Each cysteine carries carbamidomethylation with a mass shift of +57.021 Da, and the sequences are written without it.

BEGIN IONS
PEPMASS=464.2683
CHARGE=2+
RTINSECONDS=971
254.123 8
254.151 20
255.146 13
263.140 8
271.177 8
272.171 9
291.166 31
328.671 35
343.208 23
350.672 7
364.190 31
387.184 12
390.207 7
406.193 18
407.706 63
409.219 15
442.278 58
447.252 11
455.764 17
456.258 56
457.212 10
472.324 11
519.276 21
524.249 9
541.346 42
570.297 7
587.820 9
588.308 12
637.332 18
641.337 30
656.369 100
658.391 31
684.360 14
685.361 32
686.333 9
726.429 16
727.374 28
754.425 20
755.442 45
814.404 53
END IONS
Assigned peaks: 254.151: b3-H2O; 255.146: y2-NH3; 271.177: y5++; 272.171: y2; 343.208: y3; 387.184: b4; 442.278: y4; 541.346: y5; 656.369: b7; 755.442: y7
Best match: ATVDVVAPR
Probability correct: 99%
Not ruled out: none in contention
PTMs: none; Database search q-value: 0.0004; Protein match: thymidine phosphorylase (pdp, Q1D0H5); Stretches of unproven order: A1-T2, V3-D4, P8-R9

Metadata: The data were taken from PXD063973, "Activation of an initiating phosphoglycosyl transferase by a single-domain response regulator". Origin (species): Myxococcus xanthus DK 1622. The sample: strain: DK1622 background; material: cells. Proteins were digested with trypsin. Data were collected with HCD fragmentation on Orbitrap Exploris 480.